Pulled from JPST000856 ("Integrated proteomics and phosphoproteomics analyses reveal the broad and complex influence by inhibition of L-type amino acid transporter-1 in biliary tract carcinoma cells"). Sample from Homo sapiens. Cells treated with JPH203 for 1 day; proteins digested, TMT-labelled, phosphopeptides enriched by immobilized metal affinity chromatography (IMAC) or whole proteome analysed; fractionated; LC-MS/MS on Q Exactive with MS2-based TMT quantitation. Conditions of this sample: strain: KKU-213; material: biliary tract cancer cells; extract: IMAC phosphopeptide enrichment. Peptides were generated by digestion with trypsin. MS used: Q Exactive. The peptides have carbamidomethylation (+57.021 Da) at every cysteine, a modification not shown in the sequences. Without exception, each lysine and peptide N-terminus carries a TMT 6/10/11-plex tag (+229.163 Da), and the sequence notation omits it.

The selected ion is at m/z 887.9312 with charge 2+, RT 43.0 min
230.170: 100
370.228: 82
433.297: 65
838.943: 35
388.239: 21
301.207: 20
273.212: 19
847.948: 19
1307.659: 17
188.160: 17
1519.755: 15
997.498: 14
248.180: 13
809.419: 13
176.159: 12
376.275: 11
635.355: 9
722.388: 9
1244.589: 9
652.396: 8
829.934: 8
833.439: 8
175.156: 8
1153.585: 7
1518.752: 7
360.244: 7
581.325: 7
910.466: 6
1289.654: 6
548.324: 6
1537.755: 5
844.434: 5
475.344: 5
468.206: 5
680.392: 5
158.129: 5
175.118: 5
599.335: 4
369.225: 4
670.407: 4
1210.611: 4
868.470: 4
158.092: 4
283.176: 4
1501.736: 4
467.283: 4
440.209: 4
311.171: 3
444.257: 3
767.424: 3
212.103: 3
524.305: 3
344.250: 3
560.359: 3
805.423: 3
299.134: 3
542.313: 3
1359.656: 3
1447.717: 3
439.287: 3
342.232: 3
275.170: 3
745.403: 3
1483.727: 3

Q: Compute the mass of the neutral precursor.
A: A neutral mass of 1773.848 Da follows from (m/z − 1.00728) × 2.

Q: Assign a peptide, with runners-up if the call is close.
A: AS[Phospho]PGGVSTSSSDGK - 0.99

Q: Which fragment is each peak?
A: int. PGG at 212.10 | intact tag at 230.17 | a1+ at 273.21 | b1+ at 301.21 | int. PGGV at 311.17 | b2-H3PO4+ at 370.23 | y1+ at 376.28 | y2+ at 433.30 | a2+ at 440.21 | b3-H3PO4+ at 467.28 | b2+ at 468.21 | b4-H3PO4+ at 524.31 | y3+ at 548.32 | b5-H3PO4+ at 581.33 | y4+ at 635.36 | b6-H3PO4+ at 680.39 | y5+ at 722.39 | b7-H3PO4+ at 767.42 | y6+ at 809.42 | precursor-H3PO4++ at 838.94 | b8-H3PO4+ at 868.47 | y7+ at 910.47 | y8+ at 997.50 | y10+ at 1153.59 | y11+ at 1210.61 | b12-H3PO4+ at 1244.59 | y12-H2O+ at 1289.65 | y12+ at 1307.66

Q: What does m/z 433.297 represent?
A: Peak at m/z 433.297, assigned y2+: the last 2 residues (GK), charge 1+.